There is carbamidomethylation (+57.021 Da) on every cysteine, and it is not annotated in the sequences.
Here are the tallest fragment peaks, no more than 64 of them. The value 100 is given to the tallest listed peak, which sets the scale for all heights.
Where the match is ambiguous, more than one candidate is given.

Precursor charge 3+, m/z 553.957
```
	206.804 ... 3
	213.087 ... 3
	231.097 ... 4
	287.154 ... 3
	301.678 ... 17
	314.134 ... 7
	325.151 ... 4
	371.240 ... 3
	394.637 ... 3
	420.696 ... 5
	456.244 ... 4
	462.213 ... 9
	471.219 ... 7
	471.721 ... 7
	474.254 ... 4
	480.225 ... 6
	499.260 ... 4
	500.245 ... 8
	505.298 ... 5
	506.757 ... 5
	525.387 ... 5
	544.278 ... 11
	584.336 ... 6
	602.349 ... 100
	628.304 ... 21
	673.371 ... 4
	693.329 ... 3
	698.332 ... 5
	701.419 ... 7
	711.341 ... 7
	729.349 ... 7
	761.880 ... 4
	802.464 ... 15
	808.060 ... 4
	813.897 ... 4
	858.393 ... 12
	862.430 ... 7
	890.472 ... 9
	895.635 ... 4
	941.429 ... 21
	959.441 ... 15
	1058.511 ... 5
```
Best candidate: ERDVQTETVPGSTLK
ID confidence: high, 99%
Modifications: none | Molecular formula: C69H118N20O27 | Calculated mass: 1658.8475 Da | Share of listed intensity explained: 74% | Bond coverage: 7 of 14 | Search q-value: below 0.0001 | Protein match: Fermentation associated protein (CTHT_0033550, G0S5T5) | Organism: Chaetomium thermophilum | Measured neutral mass: 1658.849 Da
Peak assignments:
505.298,y5
602.349,y6
301.678,y6(2+)
701.419,y7
802.464,y8
500.245,b4
628.304,b5
729.349,b6
858.393,b7
959.441,b8
480.225,b8(2+)
1058.511,b9
584.336,y6-H2O
711.341,b6-H2O
420.696,b7-H2O(2+)
941.429,b8-H2O
471.219,b8-H2O(2+)
213.087,internal TE-H2O
231.097,internal TE
456.244,internal PGSTL
499.260,internal RDVQ
471.721,b8-H2O(2+) M+1

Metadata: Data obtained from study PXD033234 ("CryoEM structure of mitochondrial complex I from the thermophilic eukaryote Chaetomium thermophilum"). In terms of species, the sample is from Thermochaetoides thermophila. Conditions of this sample: material: purified mitochondrial complex I. Digest: trypsin. Acquired on Orbitrap Fusion Lumos with HCD.